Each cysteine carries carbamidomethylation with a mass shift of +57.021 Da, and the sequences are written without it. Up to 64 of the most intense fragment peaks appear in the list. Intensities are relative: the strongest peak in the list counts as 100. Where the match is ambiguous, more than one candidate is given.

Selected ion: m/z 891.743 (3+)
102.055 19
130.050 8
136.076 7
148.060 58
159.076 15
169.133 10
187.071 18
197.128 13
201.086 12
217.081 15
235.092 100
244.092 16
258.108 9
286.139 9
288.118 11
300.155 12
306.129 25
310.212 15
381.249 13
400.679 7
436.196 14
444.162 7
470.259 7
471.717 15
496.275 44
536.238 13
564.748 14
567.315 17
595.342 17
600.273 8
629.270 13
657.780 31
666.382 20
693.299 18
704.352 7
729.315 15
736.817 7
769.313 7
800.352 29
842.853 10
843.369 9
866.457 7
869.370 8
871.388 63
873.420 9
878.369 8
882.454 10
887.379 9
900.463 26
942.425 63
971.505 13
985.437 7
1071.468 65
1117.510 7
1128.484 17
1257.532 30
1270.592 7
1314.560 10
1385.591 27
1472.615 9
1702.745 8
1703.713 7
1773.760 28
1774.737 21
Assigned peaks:
148.060: y(1) +E
235.092: y(2) +S
306.129: y(3) +A
900.463: y(9)
971.505: y(10) +A
600.273: b(6)
729.315: b(7) +E
800.352: b(8) +A
400.679: b(8) 2+
871.388: b(9) +A
436.196: b(9) 2+
942.425: b(10) +A
471.717: b(10) 2+
1071.468: b(11) +E
536.238: b(11) 2+
1128.484: b(12) +G
564.748: b(12) 2+
1257.532: b(13) +E
629.270: b(13) 2+
1314.560: b(14) +G
657.780: b(14) 2+
1385.591: b(15) +A
693.299: b(15) 2+
1472.615: b(16) +S
736.817: b(16) 2+
1773.760: b(19) +TEA
887.379: b(19) 2+
985.437: b(21) 2+ +PV
130.050: y(1)-H2O
217.081: y(2)-H2O
288.118: y(3)-H2O
882.454: y(9)-H2O
842.853: b(18)-H2O 2+
878.369: b(19)-H2O 2+
159.076: internal AS
169.133: internal PV-CO
187.071: internal EG
197.128: internal PV
201.086: internal AE
244.092: internal GEG
258.108: internal GAE
286.139: internal ADV
300.155: internal LAD
310.212: internal PVL
381.249: internal APVL
496.275: internal PVLAD
595.342: internal PVLADV
102.055: imm(E)
Putative IDs: {"RGAEGEEAAAEGEGASTEAPVLADVASE": "99%"}
Chemical formula: C108H173N31O48; Calculated mass: 2672.2049 Da; Intensity explained: 87%; Bond coverage: 17 of 27; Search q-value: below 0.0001; Measured neutral mass: 2672.207 Da; Order not shown by the fragments: R1-E6, T17-E18, P20-V21, L22-V25

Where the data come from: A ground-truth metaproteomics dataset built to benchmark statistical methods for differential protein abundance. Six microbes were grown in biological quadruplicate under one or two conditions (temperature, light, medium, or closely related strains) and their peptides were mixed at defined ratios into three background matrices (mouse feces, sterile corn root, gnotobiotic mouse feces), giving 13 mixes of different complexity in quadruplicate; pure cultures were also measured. Enzyme: trypsin. Note that the data were acquired on Orbitrap Exploris 480 with HCD fragmentation.